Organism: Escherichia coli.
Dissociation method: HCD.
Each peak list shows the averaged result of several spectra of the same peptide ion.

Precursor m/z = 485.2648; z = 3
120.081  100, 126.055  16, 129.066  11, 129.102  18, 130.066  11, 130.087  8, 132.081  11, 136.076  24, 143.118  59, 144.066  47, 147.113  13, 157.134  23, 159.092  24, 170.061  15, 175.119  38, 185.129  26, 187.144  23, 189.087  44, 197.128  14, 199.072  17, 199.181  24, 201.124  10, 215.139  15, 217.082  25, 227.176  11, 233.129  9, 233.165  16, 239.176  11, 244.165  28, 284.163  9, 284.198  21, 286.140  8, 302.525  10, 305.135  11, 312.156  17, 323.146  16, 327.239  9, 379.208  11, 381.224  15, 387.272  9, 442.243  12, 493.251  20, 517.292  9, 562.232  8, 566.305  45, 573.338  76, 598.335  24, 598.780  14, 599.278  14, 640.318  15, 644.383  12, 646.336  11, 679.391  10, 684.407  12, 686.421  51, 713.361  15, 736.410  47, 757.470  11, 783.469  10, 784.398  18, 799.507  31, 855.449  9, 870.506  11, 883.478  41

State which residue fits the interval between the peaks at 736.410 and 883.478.
A gap of 147.068 fits phenylalanine (F), residue mass 147.068.

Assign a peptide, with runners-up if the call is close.
DTLAGIFGIGQHPK
Probability correct: 0.99

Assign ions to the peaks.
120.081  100 imm. F, 126.055  16 unassigned, 129.066  11 unassigned, 129.102  18 y1-H2O, 130.066  11 unassigned, 130.087  8 y1-NH3, 132.081  11 unassigned, 136.076  24 unassigned, 143.118  59 unassigned, 144.066  47 unassigned, 147.113  13 y1, 157.134  23 unassigned, 159.092  24 unassigned, 170.061  15 unassigned, 175.119  38 unassigned, 185.129  26 unassigned, 187.144  23 unassigned, 189.087  44 a2, 197.128  14 unassigned, 199.072  17 b2-H2O, 199.181  24 unassigned, 201.124  10 unassigned, 215.139  15 unassigned, 217.082  25 b2, 227.176  11 unassigned, 233.129  9 unassigned, 233.165  16 unassigned, 239.176  11 unassigned, 244.165  28 y2, 284.163  9 unassigned, 284.198  21 unassigned, 286.140  8 unassigned, 302.525  10 unassigned, 305.135  11 unassigned, 312.156  17 b3-H2O, 323.146  16 internal-GQH, 327.239  9 unassigned, 379.208  11 unassigned, 381.224  15 y3, 387.272  9 unassigned, 442.243  12 y8^2, 493.251  20 unassigned, 517.292  9 unassigned, 562.232  8 unassigned, 566.305  45 y5, 573.338  76 unassigned, 598.335  24 unassigned, 598.780  14 unassigned, 599.278  14 unassigned, 640.318  15 unassigned, 644.383  12 unassigned, 646.336  11 unassigned, 679.391  10 y6, 684.407  12 unassigned, 686.421  51 unassigned, 713.361  15 unassigned, 736.410  47 y7, 757.470  11 unassigned, 783.469  10 unassigned, 784.398  18 unassigned, 799.507  31 unassigned, 855.449  9 unassigned, 870.506  11 unassigned, 883.478  41 y8

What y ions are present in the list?
y1, y2, y3, y5, y6, y7 and y8.